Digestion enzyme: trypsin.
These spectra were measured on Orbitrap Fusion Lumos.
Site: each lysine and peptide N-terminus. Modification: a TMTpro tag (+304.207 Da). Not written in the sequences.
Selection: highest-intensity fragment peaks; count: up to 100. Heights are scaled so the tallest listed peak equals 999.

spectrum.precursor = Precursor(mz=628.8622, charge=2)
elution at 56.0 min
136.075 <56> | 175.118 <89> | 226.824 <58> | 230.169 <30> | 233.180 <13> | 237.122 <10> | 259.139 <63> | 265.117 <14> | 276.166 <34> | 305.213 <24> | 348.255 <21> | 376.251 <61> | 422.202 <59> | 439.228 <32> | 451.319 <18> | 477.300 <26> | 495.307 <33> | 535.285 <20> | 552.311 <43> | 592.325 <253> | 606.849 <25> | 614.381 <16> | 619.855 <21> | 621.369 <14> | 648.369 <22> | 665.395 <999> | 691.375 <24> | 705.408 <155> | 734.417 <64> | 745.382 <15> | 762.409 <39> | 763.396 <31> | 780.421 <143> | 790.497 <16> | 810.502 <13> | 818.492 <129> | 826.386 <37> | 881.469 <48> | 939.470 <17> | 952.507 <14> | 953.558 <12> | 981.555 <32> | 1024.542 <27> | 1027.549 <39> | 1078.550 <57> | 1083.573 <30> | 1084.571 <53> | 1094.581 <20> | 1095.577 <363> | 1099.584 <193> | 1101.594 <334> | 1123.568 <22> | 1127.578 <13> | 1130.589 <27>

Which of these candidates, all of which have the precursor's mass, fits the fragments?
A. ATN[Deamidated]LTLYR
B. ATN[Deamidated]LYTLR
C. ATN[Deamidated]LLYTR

ATN[Deamidated]LLYTR, choice C. Count of matched b and y ions: 9 for A, 9 for B and 13 for C.

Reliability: 99%
Annotation: Imm-Y = 136.075 | y1 = 175.118 | YT-CO internal = 237.122 | y2-NH3 = 259.139 | YT internal = 265.117 | y2 = 276.166 | whole tag = 305.213 | a1 = 348.255 | b1 = 376.251 | y3-NH3 = 422.202 | y3 = 439.228 | b2 = 477.300 | y4-NH3 = 535.285 | y4 = 552.311 | b3 = 592.325 | precursor-H2O++ = 619.855 | y5-NH3 = 648.369 | y5 = 665.395 | b4 = 705.408 | y6-H2O = 762.409 | y6-NH3 = 763.396 | y6 = 780.421 | a5 = 790.497 | b5 = 818.492 | y7 = 881.469 | a6 = 953.558 | b6 = 981.555